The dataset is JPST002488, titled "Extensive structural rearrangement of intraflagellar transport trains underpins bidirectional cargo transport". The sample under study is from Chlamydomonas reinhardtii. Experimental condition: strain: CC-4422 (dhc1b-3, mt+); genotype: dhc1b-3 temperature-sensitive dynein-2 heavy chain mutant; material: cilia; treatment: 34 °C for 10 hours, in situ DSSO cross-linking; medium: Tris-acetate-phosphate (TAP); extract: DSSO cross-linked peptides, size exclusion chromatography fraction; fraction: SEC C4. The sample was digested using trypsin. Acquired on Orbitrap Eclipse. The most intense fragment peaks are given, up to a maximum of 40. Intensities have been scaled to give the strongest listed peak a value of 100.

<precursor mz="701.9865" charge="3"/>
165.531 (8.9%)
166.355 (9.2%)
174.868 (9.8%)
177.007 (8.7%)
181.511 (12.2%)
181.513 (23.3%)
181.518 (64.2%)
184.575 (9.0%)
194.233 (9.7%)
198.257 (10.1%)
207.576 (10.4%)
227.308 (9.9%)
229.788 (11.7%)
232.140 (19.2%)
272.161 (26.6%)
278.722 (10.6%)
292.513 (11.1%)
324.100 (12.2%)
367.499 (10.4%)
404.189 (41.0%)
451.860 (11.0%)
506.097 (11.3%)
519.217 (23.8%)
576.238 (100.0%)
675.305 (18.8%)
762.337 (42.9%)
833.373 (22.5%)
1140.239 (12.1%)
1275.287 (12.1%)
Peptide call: SAILESSPNAGDEASVGDGDGR 90%
Modified residues: none | Calculated monoisotopic mass: 2102.9352 Da | Precursor error: +1.2 ppm | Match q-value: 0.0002 | From protein: Cyclic nucleotide-binding domain-containing protein (CHLRE_10g450100v5, A0A2K3DB39) | Protein positions: 1217-1238 | Organism: Chlamydomonas reinhardtii
Assignments:
165.531 (8.9%) = unassigned
166.355 (9.2%) = unassigned
174.868 (9.8%) = unassigned
177.007 (8.7%) = unassigned
181.511 (12.2%) = unassigned
181.513 (23.3%) = unassigned
181.518 (64.2%) = unassigned
184.575 (9.0%) = unassigned
194.233 (9.7%) = unassigned
198.257 (10.1%) = unassigned
207.576 (10.4%) = unassigned
227.308 (9.9%) = unassigned
229.788 (11.7%) = unassigned
232.140 (19.2%) = y(2)
272.161 (26.6%) = b(3)
278.722 (10.6%) = unassigned
292.513 (11.1%) = unassigned
324.100 (12.2%) = unassigned
367.499 (10.4%) = unassigned
404.189 (41.0%) = y(4)
451.860 (11.0%) = unassigned
506.097 (11.3%) = unassigned
519.217 (23.8%) = y(5)
576.238 (100.0%) = y(6)
675.305 (18.8%) = y(7)
762.337 (42.9%) = y(8)
833.373 (22.5%) = y(9)
1140.239 (12.1%) = unassigned
1275.287 (12.1%) = unassigned